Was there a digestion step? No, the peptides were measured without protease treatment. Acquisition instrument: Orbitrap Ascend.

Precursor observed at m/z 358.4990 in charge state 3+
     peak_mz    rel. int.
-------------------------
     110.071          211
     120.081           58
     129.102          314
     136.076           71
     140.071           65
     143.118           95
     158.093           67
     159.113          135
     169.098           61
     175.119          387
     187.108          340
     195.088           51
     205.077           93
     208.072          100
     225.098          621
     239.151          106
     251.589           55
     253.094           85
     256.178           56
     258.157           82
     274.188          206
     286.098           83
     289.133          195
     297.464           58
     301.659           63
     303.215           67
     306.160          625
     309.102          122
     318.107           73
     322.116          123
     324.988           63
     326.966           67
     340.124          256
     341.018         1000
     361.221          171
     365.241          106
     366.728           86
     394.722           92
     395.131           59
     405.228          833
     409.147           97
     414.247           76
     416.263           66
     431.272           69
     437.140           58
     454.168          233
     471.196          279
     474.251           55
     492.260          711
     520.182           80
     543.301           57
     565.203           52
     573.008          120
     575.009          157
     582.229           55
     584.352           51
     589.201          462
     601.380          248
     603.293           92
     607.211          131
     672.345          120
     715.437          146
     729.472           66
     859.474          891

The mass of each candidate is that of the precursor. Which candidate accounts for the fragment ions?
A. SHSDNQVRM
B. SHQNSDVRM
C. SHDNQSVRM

Option C: SHDNQSVRM. b and y ions matched in the spectrum: 3 for A, 3 for B and 7 for C.

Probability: 99%
Fragment annotation:
| m/z | ion |
|---|---|
| 110.071 | imm. H |
| 225.098 | b2 |
| 289.133 | y2-NH3 |
| 301.659 | y5-H2O²⁺ |
| 306.160 | y2 |
| 322.116 | b3-H2O |
| 340.124 | b3 |
| 405.228 | y3 |
| 437.140 | b4-NH3 |
| 454.168 | b4 |
| 474.251 | y4-H2O |
| 492.260 | y4 |
| 565.203 | b5-NH3 |
| 582.229 | b5 |
| 603.293 | y5-NH3 |